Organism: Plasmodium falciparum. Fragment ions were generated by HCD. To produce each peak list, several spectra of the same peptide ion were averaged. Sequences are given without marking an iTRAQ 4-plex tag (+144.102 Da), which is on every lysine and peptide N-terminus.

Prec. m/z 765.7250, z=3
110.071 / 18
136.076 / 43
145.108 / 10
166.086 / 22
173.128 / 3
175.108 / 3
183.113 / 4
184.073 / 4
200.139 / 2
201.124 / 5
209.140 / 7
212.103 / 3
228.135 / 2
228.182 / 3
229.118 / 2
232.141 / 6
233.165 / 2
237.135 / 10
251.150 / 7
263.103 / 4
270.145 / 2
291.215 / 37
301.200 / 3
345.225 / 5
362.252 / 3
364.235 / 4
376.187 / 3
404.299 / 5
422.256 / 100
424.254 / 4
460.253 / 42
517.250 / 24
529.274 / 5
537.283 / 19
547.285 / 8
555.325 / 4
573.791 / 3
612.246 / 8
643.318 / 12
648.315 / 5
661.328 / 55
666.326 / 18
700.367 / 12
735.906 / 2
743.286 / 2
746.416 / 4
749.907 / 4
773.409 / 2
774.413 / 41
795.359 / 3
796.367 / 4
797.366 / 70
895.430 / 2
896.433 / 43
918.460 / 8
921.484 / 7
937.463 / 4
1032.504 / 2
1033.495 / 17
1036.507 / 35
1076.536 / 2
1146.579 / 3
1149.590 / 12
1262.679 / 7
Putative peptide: SIDSNIFDLLHVMEDMK (almost certain, 99%)
Calculated monoisotopic mass: 2294.1530 Da
Share of listed intensity explained: 83%
Annotation: y1 = 291.215 | y2 = 422.256 | y3 = 537.283 | y4 = 666.326 | y5 = 797.366 | y6 = 896.433 | y7 = 1033.495 | y7²⁺ = 517.250 | y8 = 1146.579 | y8²⁺ = 573.791 | y14²⁺ = 918.460 | b1 = 232.141 | b2 = 345.225 | b3 = 460.253 | b4 = 547.285 | b5 = 661.328 | b6 = 774.413 | b7 = 921.484 | b8 = 1036.507 | b9 = 1149.590 | b10 = 1262.679 | b11²⁺ = 700.367 | b12²⁺ = 749.907 | b15²⁺ = 937.463 | y4-H2O = 648.315 | b4-H2O = 529.274 | b5-H2O = 643.318 | a6 = 746.416 | int NI-CO = 200.139 | int ID-CO = 201.124 | int HV-CO = 209.140 | int NI = 228.135 | int ID = 229.118 | int HV = 237.135 | int LH = 251.150 | int FD = 263.103 | int LLH = 364.235 | int IFD = 376.187 | immonium H = 110.071 | intact tag = 145.108